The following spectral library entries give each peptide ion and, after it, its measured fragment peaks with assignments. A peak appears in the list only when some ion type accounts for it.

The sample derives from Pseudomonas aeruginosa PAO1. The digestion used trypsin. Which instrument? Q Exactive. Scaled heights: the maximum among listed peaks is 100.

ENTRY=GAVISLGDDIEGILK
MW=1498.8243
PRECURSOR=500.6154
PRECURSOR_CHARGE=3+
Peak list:
1159.624 12 y11
1072.577 6 y10
959.506 41 y9
941.491 7 b10
902.484 9 y8
787.454 22 y7
672.427 27 y6
559.344 100 y5
541.334 24 b6
523.323 3 b6-H2O
430.302 69 y4
428.250 15 b5
415.181 9 int DIEG
413.239 8 int IEGI
410.240 23 b5-H2O
401.166 15 int LGDD
400.254 3 a5
373.280 7 y3
373.173 13 int SLGD
341.218 12 b4
313.223 9 a4
300.189 5 int VIS
300.155 36 int IEG
288.082 11 int GDD
286.140 3 int LGD
284.196 3 int AVI
282.180 7 int VIS-H2O
282.144 3 int IEG-H2O
260.196 61 y2
258.145 9 int SLG
243.133 8 int IE
242.186 13 y2-H2O
240.133 3 int SLG-H2O
231.061 3 int DD
229.117 3 int DI
228.134 90 b3
213.160 10 int VI
201.123 67 int IS
200.139 6 a3
187.071 10 int EG
185.164 20 int VI-CO
183.113 22 int IS-H2O
173.128 76 int IS-CO
173.055 10 int GD
171.113 8 int AV
Chance of being right: 99%